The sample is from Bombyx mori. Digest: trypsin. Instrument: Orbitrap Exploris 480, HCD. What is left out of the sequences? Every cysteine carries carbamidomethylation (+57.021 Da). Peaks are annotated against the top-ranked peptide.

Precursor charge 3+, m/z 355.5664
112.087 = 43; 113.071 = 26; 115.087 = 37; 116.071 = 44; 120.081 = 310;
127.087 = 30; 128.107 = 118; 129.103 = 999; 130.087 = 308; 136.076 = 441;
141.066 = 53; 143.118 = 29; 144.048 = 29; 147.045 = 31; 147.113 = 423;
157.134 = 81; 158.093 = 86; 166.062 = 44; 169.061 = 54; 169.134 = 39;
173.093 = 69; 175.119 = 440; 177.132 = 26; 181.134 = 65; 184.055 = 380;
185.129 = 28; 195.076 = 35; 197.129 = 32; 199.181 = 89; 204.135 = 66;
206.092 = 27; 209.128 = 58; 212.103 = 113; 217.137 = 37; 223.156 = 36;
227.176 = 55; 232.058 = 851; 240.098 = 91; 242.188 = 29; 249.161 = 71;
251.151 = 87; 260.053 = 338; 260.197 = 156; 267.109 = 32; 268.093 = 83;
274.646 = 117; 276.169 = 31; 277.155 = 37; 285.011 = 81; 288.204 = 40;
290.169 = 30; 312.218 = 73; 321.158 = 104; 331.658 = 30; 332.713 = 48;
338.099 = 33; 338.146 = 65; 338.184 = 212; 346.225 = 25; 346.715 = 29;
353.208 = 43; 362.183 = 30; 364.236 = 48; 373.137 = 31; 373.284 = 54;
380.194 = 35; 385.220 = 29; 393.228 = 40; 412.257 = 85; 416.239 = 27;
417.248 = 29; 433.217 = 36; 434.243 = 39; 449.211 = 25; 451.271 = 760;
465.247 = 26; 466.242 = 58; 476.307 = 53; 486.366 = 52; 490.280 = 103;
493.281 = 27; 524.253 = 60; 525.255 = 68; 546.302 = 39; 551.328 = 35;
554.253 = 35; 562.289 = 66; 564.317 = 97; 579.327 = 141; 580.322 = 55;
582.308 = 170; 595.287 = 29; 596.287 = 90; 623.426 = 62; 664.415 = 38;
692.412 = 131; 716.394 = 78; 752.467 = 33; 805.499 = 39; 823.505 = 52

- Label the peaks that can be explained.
  147.113 [y1 +K], 260.197 [y2 +I], 373.284 [y3 +I], 486.366 [y4 +L], 623.426 [y5 +H], 312.218 [y5 2+], 752.467 [y6 +E], 823.505 [y7 +A], 412.257 [y7 2+], 476.307 [y8 2+ +K], 242.188 [b2 +LK], 579.327 [b5 +AEH], 290.169 [b5 2+], 692.412 [b6 +L], 346.715 [b6 2+], 805.499 [b7 +I], 129.103 [y1-H2O], 130.087 [y1-NH3], 551.328 [a5], 664.415 [a6], 338.146 [AEH internal], 362.183 [EHL-H2O internal], 364.236 [HLI internal], 380.194 [EHL internal], 466.242 [KAEH internal], 493.281 [EHLI internal]

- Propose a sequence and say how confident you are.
  LKAEHLIIK - almost certain

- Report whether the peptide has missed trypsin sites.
  Total missed: 1 (after K2).

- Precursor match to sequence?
  Taking 355.5657 as the calculated m/z, the error equals +1.9 ppm.

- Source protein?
  Proteasome activator complex subunit 3 (A0A8R2QZV7), residues 17 to 25; the same sequence is also encoded elsewhere (other genes: 1).